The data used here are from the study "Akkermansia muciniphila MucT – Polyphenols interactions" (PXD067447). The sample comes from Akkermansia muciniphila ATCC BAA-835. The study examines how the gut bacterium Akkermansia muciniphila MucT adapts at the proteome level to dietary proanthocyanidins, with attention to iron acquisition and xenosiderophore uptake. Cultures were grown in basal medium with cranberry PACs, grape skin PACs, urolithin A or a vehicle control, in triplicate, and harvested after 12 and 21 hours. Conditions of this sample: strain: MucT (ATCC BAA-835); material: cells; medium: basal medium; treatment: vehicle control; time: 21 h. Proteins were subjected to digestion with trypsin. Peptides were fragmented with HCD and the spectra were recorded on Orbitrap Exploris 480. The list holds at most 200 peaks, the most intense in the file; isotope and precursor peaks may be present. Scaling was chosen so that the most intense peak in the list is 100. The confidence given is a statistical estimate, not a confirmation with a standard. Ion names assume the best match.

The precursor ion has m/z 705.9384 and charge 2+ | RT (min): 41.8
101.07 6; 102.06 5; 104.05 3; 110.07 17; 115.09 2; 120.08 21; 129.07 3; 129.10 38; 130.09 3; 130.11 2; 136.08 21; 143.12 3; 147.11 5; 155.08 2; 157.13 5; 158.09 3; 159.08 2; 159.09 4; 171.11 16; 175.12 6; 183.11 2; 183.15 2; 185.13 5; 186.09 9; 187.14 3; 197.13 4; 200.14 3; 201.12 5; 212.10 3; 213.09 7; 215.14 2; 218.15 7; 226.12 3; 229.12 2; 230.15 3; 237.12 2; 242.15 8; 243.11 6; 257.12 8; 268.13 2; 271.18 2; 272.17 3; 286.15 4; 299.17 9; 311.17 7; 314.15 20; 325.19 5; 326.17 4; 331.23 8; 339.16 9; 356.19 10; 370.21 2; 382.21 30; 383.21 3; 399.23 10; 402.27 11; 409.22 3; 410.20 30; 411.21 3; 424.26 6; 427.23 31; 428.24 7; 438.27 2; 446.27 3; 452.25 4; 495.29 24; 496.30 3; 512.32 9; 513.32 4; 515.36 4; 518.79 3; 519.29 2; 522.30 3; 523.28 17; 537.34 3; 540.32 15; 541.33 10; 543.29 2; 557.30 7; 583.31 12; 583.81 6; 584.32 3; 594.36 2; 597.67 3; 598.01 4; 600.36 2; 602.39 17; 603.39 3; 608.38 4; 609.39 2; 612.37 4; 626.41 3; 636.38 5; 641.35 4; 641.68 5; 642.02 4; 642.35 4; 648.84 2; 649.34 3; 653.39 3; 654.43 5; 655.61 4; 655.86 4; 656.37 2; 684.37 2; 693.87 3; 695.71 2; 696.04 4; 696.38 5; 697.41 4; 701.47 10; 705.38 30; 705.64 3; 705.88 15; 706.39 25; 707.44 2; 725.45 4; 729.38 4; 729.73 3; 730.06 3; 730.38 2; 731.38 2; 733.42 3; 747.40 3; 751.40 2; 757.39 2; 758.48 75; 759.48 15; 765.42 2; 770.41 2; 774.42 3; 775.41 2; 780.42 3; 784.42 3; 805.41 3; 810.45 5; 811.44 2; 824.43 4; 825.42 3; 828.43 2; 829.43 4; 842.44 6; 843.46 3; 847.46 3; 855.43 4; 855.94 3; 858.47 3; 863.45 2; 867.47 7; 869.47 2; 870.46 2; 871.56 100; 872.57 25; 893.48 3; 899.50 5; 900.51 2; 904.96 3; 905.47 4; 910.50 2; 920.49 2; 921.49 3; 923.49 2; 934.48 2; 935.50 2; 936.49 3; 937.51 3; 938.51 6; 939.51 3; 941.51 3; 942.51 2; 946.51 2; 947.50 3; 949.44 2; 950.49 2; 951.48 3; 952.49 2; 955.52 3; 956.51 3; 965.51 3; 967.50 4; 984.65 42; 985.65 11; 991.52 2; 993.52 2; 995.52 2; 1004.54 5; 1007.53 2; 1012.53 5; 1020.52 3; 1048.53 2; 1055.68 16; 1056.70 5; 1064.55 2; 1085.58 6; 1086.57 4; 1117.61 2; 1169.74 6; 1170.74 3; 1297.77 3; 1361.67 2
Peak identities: y1 147.11 | y2 218.15 | y3 331.23 | y4 402.27 | y5 515.36 | y6 602.39 | y8 758.48 | y9 871.56 | y10 984.65 | y11 1055.68 | y14 1297.77 | b2 171.11 | b3 242.15 | b4 356.19 | b5 427.23 | b6 540.32 | b7 653.39 | y1-H2O 129.10 | y1-NH3 130.09 | y2-H2O 200.14 | y2-NH3 201.12 | y13-NH3++ 612.37 | b4-NH3 339.16 | b5-H2O 409.22 | b5-NH3 410.20 | b6-H2O 522.30 | b6-NH3 523.28 | b7-NH3 636.38 | a2 143.12 | a5 399.23 | a6 512.32 | internal GA-CO 101.07 | internal GA 129.07 | internal AI-CO 157.13 | internal AN-CO 158.09 | internal AI 185.13 | internal AN 186.09 | internal GAN 243.11 | internal ANA 257.12 | internal NAI 299.17 | internal GANA 314.15 | internal ANAI 370.21 | y1-H2O isotope 130.11 | b5-NH3 isotope 411.21 | a6 isotope 513.32 | y6 isotope 603.39 | y8 isotope 759.48 | y9 isotope 872.57 | y10 isotope 985.65
Putative peptide: LGANAILGVSLALAK
Confidence: 99%
Modifications: none
Calculated monoisotopic mass: 1409.8606 Da
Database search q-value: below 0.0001
From protein: Enolase (eno, B2UQE2)
Position in protein: 108-122
Taxon: Akkermansia muciniphila